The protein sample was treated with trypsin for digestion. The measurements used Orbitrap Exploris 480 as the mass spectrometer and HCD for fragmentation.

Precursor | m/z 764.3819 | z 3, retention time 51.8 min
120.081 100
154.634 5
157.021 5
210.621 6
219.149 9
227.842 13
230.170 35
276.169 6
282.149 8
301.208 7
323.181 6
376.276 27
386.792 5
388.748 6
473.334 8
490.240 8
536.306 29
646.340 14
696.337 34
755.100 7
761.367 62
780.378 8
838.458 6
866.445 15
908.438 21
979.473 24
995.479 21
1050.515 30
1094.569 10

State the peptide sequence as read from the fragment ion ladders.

The precursor ion (m/z 764.3819, charge 3+) has a neutral mass of 2290.124 Da.

y series, C-terminal end first, starting from the mass of water plus a proton (19.018):
y1 376.276: +357.258 = K(+229.16)
y2 536.306: +160.030 = C(+57.02)
y3 696.337: +160.031 = C(+57.02)
y? 866.445: +170.108 = a mass that would fit A + V, or G + L/I
y? 995.479: +129.034 = E
The last y ion falls 1295.65 short of MH+, which corresponds to a gap of unknown composition

The b ladder begins at 1.007 (a proton) and is read from the N-terminus:
b1 301.208: +300.201 = A with the terminal +229.16
b? 646.340: +345.132 = a gap of unknown composition
b? 761.367: +115.027 = D
b? 908.438: +147.071 = F
b? 979.473: +71.035 = A
b? 1050.515: +71.042 = A

Between the cleavages of b 1050.515 and y 995.479, by the precursor mass: 246.14 = a mass that would fit F + V

What the steps support is [TMT6plex]-A<gap 345.132>DFAA<gap 246.14>E<gap 170.108>C[Carbamidomethyl]C[Carbamidomethyl]K[TMT6plex]; they leave the rest open.

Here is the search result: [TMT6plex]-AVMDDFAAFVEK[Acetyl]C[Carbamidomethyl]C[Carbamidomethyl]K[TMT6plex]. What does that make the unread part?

VMD weighs 345.136, for the gap of 345.132.
FV weighs 246.137, for the gap of 246.14.
K[Acetyl] weighs 170.106, for the gap of 170.108.
The peptide's calculated mass is 2290.120 Da.

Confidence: high, 90%
Peak annotations: 376.276: y1; 536.306: y2; 696.337: y3; 866.445: y4; 995.479: y5; 1094.569: y6; 301.208: b1; 646.340: b4; 761.367: b5; 908.438: b6; 979.473: b7; 1050.515: b8; 120.081: immonium F; 230.170: intact tag